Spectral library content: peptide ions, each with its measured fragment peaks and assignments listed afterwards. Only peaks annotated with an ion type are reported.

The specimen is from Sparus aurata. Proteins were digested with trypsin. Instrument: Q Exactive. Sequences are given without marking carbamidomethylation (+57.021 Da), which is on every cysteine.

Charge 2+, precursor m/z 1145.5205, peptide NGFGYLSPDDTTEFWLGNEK
```
172.072 = 187 = b2
302.113 = 118 = b3-NH3
319.139 = 265 = b3
359.134 = 253 = b4-NH3
376.161 = 178 = b4
447.219 = 591 = y4
511.229 = 103 = a5
522.198 = 246 = b5-NH3
539.225 = 97 = b5
560.303 = 413 = y5
659.250 = 91 = internal PDDTTE
722.314 = 96 = b7-NH3
746.383 = 476 = y6
893.450 = 244 = y7
1022.492 = 117 = y8
1123.541 = 100 = y9
1224.595 = 165 = y10
1339.616 = 161 = y11
1454.643 = 132 = y12
1534.675 = 121 = y13-NH3
1551.692 = 999 = y13
1638.728 = 717 = y14
1751.808 = 278 = y15
```
Assignment confidence: confident

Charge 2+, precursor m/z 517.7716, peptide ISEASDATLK
```
84.045 = 29 = imm(E-H2O)
84.081 = 29 = imm(K-NH3)
86.097 = 999 = imm(L/I)
102.055 = 65 = imm(E)
129.102 = 42 = y1-H2O
130.086 = 27 = y1-NH3
147.113 = 49 = y1
173.128 = 181 = a2
183.113 = 61 = b2-H2O
189.087 = 54 = internal SE-CO
199.071 = 24 = internal SE-H2O
201.123 = 122 = b2
217.082 = 53 = internal SE
260.196 = 52 = y2
270.108 = 17 = internal SEA-H2O
288.119 = 32 = internal SEA
312.155 = 48 = b3-H2O
361.244 = 51 = y3
432.281 = 66 = y4
547.308 = 28 = y5
634.340 = 84 = y6
705.376 = 108 = y7
816.409 = 19 = y8-H2O
834.418 = 48 = y8
903.442 = 14 = y9-H2O
921.452 = 83 = y9
```
Assignment confidence: confident